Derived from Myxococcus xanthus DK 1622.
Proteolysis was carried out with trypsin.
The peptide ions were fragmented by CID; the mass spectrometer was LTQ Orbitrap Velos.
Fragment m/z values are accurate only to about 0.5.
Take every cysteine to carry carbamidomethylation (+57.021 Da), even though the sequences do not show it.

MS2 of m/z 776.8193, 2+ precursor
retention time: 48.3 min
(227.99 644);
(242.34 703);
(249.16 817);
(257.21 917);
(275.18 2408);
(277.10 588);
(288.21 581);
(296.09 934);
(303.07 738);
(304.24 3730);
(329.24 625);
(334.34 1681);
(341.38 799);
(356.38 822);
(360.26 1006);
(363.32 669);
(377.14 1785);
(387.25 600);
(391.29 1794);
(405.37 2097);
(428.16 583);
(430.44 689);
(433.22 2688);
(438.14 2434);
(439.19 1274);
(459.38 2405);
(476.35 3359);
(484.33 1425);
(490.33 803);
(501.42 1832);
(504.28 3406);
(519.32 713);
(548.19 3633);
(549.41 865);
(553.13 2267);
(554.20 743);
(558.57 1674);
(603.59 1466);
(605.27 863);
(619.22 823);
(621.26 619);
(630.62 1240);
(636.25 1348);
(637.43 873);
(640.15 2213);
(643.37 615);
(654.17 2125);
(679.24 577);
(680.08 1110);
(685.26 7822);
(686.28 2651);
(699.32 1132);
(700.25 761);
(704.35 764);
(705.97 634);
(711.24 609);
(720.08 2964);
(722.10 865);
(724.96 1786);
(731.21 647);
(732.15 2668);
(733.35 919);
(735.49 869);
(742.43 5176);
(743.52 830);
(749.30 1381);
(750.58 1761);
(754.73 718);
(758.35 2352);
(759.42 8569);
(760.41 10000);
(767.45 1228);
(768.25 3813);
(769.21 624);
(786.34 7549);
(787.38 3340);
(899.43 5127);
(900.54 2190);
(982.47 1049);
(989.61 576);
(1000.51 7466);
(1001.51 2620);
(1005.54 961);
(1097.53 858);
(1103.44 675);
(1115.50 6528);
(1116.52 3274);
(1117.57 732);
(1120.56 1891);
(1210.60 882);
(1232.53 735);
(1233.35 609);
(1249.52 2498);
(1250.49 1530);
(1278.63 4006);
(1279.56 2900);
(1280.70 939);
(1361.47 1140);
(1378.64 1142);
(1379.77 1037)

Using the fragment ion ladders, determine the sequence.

The precursor sits at m/z 776.8193 with charge 2+, so the neutral mass is 1551.624 Da.

From a start of water plus a proton (19.018), the y ions read from the C-terminal end:
y2 304.24: +285.22 = a gap that fits E + R, or V + W (order open)
y3 433.22: +128.98 = E
y4 548.19: +114.97 = D
y5 685.26: +137.07 = H
y6 786.34: +101.08 = T
y7 899.43: +113.09 = L/I
y8 1000.51: +101.08 = T
y9 1115.50: +114.99 = D
y10 1278.63: +163.13 = Y
Remainder from the last y ion to MH+: 274.00 = a gap that fits C(+57.02) + N, or H + H (order open)

b ladder, read from the N-terminal end, beginning with a proton (1.007):
b2 275.18: +274.17 = a gap that fits C(+57.02) + N, or H + H (order open)
b3 438.14: +162.96 = Y
b4 553.13: +114.99 = D
b5 654.17: +101.04 = T
b(n) 1005.54: +351.37 = an open gap
b(n) 1120.56: +115.02 = D
b(n) 1249.52: +128.96 = E
b(n) 1378.64: +129.12 = E
Taking water and the last b ion from MH+ leaves 155.98 = R

Together the steps give <274.17>YDTLTHDEER, with each open stretch written as its mass. L = Leu or Ile.

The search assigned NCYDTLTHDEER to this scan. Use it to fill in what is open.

- NC(cam): calculated 274.074, observed 274.17
The whole peptide comes to 1551.626 Da, against 1551.624 measured.

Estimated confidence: 0.99
Assigned peaks:
- y(2), 304.24
- y(3), 433.22
- y(4), 548.19
- y(5), 685.26
- y(6), 786.34
- y(7), 899.43
- y(8), 1000.51
- y(9), 1115.50
- y(10), 1278.63
- y(11) 2+, 720.08
- b(2), 275.18
- b(3), 438.14
- b(4), 553.13
- b(5), 654.17
- b(8), 1005.54
- b(9), 1120.56
- b(10), 1249.52
- b(11), 1378.64
- y(8)-H2O, 982.47
- y(9)-H2O, 1097.53
- b(5)-H2O, 636.25
- b(6)-H2O, 749.30
- b(9)-NH3, 1103.44
- b(10)-NH3, 1232.53
- b(11)-NH3, 1361.47
- b(4) 13C, 554.20
- y(5) 13C, 686.28
- y(6) 13C, 787.38
- y(7) 13C, 900.54
- y(8) 13C, 1001.51
- y(9) 13C, 1116.52
- b(10)-NH3 13C, 1233.35
- b(10) 13C, 1250.49
- y(10) 13C, 1279.56
- b(11) 13C, 1379.77